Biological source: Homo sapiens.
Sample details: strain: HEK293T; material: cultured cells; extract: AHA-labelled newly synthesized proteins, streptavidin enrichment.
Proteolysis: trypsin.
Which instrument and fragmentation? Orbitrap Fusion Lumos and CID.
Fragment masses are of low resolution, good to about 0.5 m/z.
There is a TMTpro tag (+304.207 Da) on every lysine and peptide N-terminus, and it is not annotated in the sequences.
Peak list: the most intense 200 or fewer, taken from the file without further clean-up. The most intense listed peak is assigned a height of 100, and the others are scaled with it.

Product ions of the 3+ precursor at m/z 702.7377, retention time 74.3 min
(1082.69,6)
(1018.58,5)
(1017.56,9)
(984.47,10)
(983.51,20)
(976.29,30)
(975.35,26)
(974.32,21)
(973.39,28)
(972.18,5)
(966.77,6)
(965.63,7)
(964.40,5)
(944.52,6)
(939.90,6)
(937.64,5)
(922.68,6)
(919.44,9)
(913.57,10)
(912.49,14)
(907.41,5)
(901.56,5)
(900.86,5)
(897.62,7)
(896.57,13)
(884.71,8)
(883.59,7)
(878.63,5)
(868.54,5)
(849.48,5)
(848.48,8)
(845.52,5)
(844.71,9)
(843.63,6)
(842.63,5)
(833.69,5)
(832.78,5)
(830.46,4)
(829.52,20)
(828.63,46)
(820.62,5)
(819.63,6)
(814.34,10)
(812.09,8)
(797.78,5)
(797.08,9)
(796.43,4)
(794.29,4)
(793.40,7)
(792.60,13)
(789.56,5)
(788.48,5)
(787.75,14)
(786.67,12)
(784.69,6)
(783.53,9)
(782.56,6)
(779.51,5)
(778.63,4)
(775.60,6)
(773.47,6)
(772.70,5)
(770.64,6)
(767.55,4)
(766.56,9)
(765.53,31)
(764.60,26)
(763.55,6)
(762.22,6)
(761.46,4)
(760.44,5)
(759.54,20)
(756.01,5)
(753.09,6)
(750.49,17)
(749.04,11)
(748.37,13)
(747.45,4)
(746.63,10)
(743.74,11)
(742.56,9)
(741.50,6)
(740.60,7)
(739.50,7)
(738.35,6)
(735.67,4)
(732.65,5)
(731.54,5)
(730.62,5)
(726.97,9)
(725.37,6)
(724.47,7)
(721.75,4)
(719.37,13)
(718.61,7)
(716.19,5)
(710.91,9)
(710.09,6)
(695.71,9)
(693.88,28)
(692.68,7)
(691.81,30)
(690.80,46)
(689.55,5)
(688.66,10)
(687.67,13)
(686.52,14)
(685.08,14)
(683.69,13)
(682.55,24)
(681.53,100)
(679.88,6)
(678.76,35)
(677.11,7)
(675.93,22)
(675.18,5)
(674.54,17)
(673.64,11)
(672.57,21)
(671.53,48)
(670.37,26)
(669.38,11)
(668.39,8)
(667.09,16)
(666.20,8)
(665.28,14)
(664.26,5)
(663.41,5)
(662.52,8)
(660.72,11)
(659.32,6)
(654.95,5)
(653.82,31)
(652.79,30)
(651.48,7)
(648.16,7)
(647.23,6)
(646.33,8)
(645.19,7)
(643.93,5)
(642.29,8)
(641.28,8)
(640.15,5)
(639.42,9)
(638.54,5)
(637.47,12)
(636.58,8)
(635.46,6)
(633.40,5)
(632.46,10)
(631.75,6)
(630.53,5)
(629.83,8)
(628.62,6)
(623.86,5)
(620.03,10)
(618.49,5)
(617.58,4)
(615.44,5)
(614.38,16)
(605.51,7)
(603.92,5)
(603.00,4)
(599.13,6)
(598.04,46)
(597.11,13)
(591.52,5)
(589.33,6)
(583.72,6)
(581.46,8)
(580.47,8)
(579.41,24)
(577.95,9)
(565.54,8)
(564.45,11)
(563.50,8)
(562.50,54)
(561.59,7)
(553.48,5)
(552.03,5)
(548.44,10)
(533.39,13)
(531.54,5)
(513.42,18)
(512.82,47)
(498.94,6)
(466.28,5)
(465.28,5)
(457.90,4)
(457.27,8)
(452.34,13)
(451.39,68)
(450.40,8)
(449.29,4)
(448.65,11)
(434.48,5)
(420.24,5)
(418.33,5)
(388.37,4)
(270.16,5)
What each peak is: [(451.39, "y1"), (562.50, "b7 2+"), (671.53, "b9 2+"), (512.82, "b6 2+"), (828.63, "b11 2+"), (598.04, "b8 2+"), (765.53, "y3"), (764.60, "b10 2+"), (579.41, "y2"), (759.54, "b4"), (983.51, "y5"), (674.54, "y8 2+"), (912.49, "y4"), (787.75, "y10 2+"), (896.57, "b5"), (533.39, "b2"), (452.34, "y1 M+1"), (984.47, "y5 M+1"), (913.57, "y4 M+1"), (766.56, "y3 M+1"), (646.33, "b3"), (580.47, "y2 M+1"), (897.62, "b5 M+1"), (1082.69, "y6"), (760.44, "b4 M+1"), (418.33, "b1")]
Leading candidate: LDILHQVAM[Oxidation]WQK (confidence 99%)
Modifications: oxidation on M9; Elemental formula: C84[13C]14H158N20[15N]4O24S; Calculated mass: 2105.1953 Da; Precursor error: -1.9 ppm; Share of listed intensity explained: 26%; Bonds covered: 11 of 11; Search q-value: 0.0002; Source protein: Large ribosomal subunit protein uL4m (MRPL4, Q9BYD3); Residues: 93-104; Protein's organism: Homo sapiens; Order not shown by the fragments: none